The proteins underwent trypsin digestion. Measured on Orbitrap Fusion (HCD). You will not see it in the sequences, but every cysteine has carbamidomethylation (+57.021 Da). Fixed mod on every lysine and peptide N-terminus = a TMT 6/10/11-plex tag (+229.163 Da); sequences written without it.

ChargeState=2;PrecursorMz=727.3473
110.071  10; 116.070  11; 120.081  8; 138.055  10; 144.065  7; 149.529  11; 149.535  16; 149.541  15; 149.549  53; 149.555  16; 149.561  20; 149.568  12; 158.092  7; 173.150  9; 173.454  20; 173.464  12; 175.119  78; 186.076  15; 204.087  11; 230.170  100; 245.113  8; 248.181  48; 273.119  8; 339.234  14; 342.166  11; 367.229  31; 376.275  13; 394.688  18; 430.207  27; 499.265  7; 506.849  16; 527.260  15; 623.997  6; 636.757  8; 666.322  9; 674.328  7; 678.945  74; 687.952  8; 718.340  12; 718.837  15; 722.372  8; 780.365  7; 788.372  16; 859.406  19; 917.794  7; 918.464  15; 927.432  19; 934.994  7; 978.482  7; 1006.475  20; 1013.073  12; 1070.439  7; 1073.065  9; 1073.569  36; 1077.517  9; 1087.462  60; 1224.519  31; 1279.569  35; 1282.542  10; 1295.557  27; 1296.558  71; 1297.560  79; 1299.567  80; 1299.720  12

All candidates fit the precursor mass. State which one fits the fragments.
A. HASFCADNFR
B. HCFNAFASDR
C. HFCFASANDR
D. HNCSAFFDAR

The answer is B, HCFNAFASDR. Series b and y, matched ions: 4 for A, 14 for B, 6 for C and 4 for D.

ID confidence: high, 99%
Assignments:
175.12	y1
666.32	y6
780.37	y7
927.43	y8
1087.46	y9
367.23	b1
527.26	b2
674.33	b3
788.37	b4
859.41	b5
430.21	b5^2
1006.48	b6
1077.52	b7
1279.57	b9
158.09	y1-NH3
273.12	y2-NH3
1070.44	y9-NH3
339.23	a1
499.27	a2
978.48	a6
718.34	parent-H2O^2
718.84	parent-NH3^2
110.07	Imm-H
120.08	Imm-F
230.17	cleaved tag